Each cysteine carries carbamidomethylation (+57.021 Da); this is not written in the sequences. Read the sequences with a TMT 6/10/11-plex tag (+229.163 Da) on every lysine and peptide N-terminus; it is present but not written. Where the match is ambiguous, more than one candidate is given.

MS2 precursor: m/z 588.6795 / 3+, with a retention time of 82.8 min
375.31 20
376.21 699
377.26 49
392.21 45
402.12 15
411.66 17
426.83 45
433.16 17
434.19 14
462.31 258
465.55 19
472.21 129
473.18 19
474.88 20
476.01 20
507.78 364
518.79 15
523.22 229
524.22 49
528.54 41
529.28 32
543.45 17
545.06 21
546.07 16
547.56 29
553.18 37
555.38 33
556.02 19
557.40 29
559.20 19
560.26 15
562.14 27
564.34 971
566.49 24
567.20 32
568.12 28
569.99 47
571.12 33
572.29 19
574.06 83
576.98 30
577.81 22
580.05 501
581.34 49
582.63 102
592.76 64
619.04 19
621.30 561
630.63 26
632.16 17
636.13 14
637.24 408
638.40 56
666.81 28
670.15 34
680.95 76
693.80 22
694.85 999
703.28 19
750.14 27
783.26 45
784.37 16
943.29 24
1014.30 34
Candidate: QAVAALCALGGFK
Probability: 99%
Close rivals: -
Modified residues: only the fixed ones
Molecular formula: C74[13C]8H136N18[15N]2O20S
Calculated monoisotopic mass: 1763.0170 Da
Mass error: -0.2 ppm
Share of listed intensity explained: 79%
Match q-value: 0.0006
Protein: HECT domain E3 ubiquitin protein ligase 4 (Hectd4, E9Q2E4)
Taxon: Mus musculus
Order taken from the database: Q1-A5
Ions assigned: 376.21 [y1], 377.26 [y1+i], 392.21 [b6^2], 472.21 [b7^2], 507.78 [b8^2], 523.22 [y2], 524.22 [y2+i], 564.34 [b9^2], 580.05 [y3], 582.63 [parent-18^3], 592.76 [b10^2], 621.30 [b11^2], 637.24 [y4], 638.40 [y4+i], 670.15 [b5], 694.85 [b12^2], 783.26 [b6], 784.37 [b6+i], 943.29 [b7], 1014.30 [b8]

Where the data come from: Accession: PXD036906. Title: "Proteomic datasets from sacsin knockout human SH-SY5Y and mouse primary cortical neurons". Source organism: Mus musculus. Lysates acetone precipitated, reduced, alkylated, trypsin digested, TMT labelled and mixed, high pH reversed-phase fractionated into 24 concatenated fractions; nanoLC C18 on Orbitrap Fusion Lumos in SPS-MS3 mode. The peptides result from digestion with trypsin. These are CID spectra. MS2 resolution: low (0.5 m/z tolerance).